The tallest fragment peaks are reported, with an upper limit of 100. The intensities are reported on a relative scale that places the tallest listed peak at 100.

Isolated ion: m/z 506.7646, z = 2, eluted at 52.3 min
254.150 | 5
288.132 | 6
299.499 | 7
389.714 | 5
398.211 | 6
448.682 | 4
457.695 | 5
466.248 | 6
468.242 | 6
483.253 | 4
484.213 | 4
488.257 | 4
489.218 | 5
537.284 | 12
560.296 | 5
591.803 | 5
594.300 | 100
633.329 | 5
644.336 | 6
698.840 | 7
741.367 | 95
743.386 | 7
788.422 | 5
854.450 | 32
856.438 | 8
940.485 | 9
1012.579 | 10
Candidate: ASLFGAQYR
Assignment confidence: high, 99%
Other candidates: -
Mods: none | Calculated mass: 1011.5138 Da | Mass error: +0.9 ppm | Explained intensity: 67% | Bonds covered: 5 of 8 | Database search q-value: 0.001 | Precursor neutral mass: 1011.515 Da
Peak annotations:
- 466.248: y3
- 537.284: y4
- 594.300: y5
- 741.367: y6
- 854.450: y7
- 254.150: b3-H2O

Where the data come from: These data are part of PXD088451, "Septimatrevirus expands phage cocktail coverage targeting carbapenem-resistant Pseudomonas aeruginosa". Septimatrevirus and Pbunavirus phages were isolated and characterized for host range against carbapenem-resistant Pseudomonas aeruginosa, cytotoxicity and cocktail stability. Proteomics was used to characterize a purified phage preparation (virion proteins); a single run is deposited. Proteins were digested with trypsin. The data come from timsTOF HT.